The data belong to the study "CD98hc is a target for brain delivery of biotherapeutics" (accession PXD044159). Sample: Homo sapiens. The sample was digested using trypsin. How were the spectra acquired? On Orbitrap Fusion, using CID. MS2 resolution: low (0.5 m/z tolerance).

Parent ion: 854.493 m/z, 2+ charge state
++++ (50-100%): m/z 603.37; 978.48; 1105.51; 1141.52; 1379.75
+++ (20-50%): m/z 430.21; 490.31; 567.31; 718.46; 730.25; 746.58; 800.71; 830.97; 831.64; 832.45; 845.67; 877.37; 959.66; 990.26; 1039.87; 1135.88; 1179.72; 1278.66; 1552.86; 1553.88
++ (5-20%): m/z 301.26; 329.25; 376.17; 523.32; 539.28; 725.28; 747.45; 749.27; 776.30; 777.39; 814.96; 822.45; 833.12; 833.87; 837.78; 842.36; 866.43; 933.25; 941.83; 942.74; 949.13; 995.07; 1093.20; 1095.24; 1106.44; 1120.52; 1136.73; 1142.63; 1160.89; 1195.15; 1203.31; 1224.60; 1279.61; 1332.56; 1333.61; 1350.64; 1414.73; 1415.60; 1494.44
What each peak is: 376.17 -> y1+ +K[TMT6plex], 490.31 -> y2+ +N, 603.37 -> y3+ +L, 718.46 -> y4+ +D, 978.48 -> y6+ +FI, 1141.52 -> y7+ +Y, 1278.66 -> y8+ +H, 1379.75 -> y9+ +T, 329.25 -> b1+ +[TMT6plex]-V, 430.21 -> b2+ +T, 567.31 -> b3+ +H, 730.25 -> b4+ +Y, 877.37 -> b5+ +F, 1105.51 -> b7+ +ID, 1332.56 -> b9+ +LN, 301.26 -> a1+, 539.28 -> a3+, 845.67 -> precursor-H2O++, 1106.44 -> b7+ 13C, 1142.63 -> y7+ 13C, 1279.61 -> y8+ 13C, 1333.61 -> b9+ 13C
Candidates:
1. [TMT6plex]-VTHYFIDLNK[TMT6plex] - 99%
Molecular formula: C75[13C]8H128N16[15N]2O20 | Calculated monoisotopic mass: 1706.9761 Da | Share of listed intensity explained: 49% | Taxon: Homo sapiens | Neutral mass: 1706.971 Da | Residues whose order the peaks leave open: none